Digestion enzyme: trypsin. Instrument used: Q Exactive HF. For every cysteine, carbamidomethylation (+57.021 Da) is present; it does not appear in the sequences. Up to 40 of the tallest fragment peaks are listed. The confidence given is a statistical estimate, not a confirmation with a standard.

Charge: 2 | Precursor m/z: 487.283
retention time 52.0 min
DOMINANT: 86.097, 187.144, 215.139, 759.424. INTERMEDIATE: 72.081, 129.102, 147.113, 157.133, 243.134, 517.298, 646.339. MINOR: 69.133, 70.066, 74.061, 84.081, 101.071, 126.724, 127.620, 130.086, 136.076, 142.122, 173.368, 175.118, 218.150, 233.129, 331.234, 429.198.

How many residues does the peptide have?
It contains 9 residues.

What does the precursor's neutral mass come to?
It comes to 972.551 Da, via (m/z − 1.00728) × 2.

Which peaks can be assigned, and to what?
y(1) (147.113), y(2) (218.150), y(3) (331.234), y(5) (517.298), y(6) (646.339), y(7) (759.424), b(2) (215.139), y(1)-H2O (129.102), y(1)-NH3 (130.086), a(1) (74.061), a(2) (187.144), internal-IE (243.134), internal-IEAD (429.198), K-NH3 immonium (84.081), L/I immonium (86.097)

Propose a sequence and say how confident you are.
TLIEADIAK, secure

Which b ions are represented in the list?
b2.

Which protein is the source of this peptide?
Kojibiose phosphorylase (MLI01_04840, A0A4Y4B456, Microbacterium maritypicum), residues 248 to 256; the same sequence is also encoded elsewhere (other genes: 3).

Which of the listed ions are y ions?
y1, y2, y3, y5, y6 and y7.